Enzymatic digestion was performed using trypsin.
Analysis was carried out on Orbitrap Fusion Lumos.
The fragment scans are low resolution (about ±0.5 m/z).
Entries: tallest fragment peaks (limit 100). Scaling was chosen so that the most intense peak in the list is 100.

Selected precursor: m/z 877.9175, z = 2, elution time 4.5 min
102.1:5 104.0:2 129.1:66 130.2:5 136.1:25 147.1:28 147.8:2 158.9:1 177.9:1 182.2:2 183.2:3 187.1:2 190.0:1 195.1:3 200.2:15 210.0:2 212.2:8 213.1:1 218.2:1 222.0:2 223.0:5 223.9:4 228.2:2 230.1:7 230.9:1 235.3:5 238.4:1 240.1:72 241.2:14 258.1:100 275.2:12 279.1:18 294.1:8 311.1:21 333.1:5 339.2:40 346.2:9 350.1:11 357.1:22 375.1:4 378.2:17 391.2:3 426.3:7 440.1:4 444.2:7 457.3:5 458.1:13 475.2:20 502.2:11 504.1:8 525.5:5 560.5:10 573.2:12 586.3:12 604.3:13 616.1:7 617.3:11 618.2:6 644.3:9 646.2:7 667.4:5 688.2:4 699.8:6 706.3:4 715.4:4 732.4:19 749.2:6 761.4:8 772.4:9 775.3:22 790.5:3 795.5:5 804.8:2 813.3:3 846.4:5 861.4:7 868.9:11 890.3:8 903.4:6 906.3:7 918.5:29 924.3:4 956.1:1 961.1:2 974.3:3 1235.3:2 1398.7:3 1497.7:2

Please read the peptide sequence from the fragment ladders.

The precursor appears at m/z 877.9175 with charge 2+; its neutral mass is 1753.820 Da.

For the y series, read from the C-terminus and start from water plus a proton (19.018):
y1 147.1: +128.1 = K/Q
y2 275.2: +128.1 = K/Q
y3 346.2: +71.0 = A
y4 475.2: +129.0 = E
y5 604.3: +129.1 = E
y6 732.4: +128.1 = K/Q
y7 861.4: +129.0 = E
y8 918.5: +57.1 = G
y(n) 1398.7: +480.2 = residues left unassigned
y(n) 1497.7: +99.0 = V
Subtract the last y ion from the whole peptide (MH+): 257.1 = a gap that may be A + W, or C(+57.02) + P, or E + K/Q, or R + T (this step gives no order)

b ions read from the N-terminal end; the starting point is a proton (1.007):
b2 258.1: +257.1 = a gap that may be A + W, or C(+57.02) + P, or E + K/Q, or R + T (this step gives no order)
b3 357.1: +99.0 = V
b(n) 706.3: +349.2 = a gap that may be W + Y (this step gives no order)

b 706.3 plus y 918.5 differs from the neutral mass plus two protons by 131.0 = M

From these steps alone: [gap 257.1]V[gap 349.2]MGE(K/Q)EEA(K/Q)(K/Q).

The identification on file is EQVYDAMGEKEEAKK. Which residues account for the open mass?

257.1: EQ, 257.101 by calculation
349.2: YDA, 349.127 by calculation
The peptide's calculated mass is 1753.819 Da.

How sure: firm, 99%
Identified fragments:
102.1 a1
104.0 immonium M
129.1 y1-H2O
136.1 immonium Y
147.1 y1
230.1 a2
240.1 b2-H2O
258.1 b2
275.2 y2
339.2 b3-H2O
346.2 y3
357.1 b3
457.3 y4-H2O
458.1 y4-NH3
475.2 y4
502.2 b4-H2O
525.5 y9^2
586.3 y5-H2O
604.3 y5
617.3 b5-H2O
688.2 b6-H2O
699.8 y12^2
706.3 b6
715.4 y6-NH3
732.4 y6
813.3 y14^2
861.4 y7
868.9 parent-H2O^2
918.5 y8
1398.7 y12
1497.7 y13